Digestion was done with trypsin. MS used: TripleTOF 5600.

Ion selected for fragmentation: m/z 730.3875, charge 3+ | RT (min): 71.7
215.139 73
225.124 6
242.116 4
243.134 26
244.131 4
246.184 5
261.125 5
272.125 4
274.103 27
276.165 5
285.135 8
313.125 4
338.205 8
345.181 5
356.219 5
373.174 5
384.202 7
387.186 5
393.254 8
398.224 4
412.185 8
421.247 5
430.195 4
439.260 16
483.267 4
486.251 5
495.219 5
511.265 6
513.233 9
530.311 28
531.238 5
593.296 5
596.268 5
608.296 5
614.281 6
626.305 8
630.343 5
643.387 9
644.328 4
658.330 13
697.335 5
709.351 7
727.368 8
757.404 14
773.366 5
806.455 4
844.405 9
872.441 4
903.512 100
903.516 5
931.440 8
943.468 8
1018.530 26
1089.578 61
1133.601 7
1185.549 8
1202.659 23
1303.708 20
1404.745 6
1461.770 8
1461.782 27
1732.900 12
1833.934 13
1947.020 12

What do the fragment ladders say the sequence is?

The 3+ precursor ion, m/z 730.3875, has neutral mass 2188.141 Da.

y series, read from the C-terminus, starting from water plus a proton (19.018):
y2 246.184: +227.166 = a gap that fits K + V (order open)
y3 393.254: +147.070 = F
y4 530.311: +137.057 = H
y5 643.387: +113.076 = L/I
y6 806.455: +163.068 = Y
y7 903.512: +97.057 = P
y8 1018.530: +115.018 = D
y9 1089.578: +71.048 = A
y10 1202.659: +113.081 = L/I
y11 1303.708: +101.049 = T
y12 1404.745: +101.037 = T
y13 1461.770: +57.025 = G
y ion 1732.900: +271.130 = a gap that fits D + R (order open)
y ion 1833.934: +101.034 = T
y ion 1947.020: +113.086 = L/I
Step from the final y ion to the whole peptide (MH+): 242.13 = a gap that fits E + L/I, or K + N (order open)

b series, read from the N-terminus, beginning at a proton (1.007):
b2 243.134: +242.127 = a gap that fits E + L/I, or K + N (order open)
b3 356.219: +113.085 = L/I

What the steps support is [gap 242.127]LT[gap 271.130]GTTLADPYLHF[gap 227.166]; they leave the rest open. Read L as L or I.

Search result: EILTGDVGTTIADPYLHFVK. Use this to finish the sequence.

- EI: calculated 242.127, observed 242.127
- GDV: calculated 271.117, observed 271.130
- VK: calculated 227.163, observed 227.166
Peptide mass: 2188.142 Da (calculated).

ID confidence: near certain, 99%
Peak identities: 215.139: a2, 225.124: b2-H2O, 243.134: b2, 246.184: y2, 261.125: PY internal, 272.125: GDV internal, 274.103: TGD internal, 285.135: HF internal, 338.205: b3-H2O, 356.219: b3, 373.174: TGDV internal, 384.202: HFV internal, 387.186: LTGD internal, 393.254: y3, 439.260: b4-H2O, 511.265: PYLH internal, 530.311: y4, 643.387: y5, 757.404: PYLHFV internal, 806.455: y6, 903.512: y7, 1018.530: y8, 1089.578: y9, 1202.659: y10, 1303.708: y11, 1404.745: y12, 1461.770: y13, 1732.900: y16, 1833.934: y17, 1947.020: y18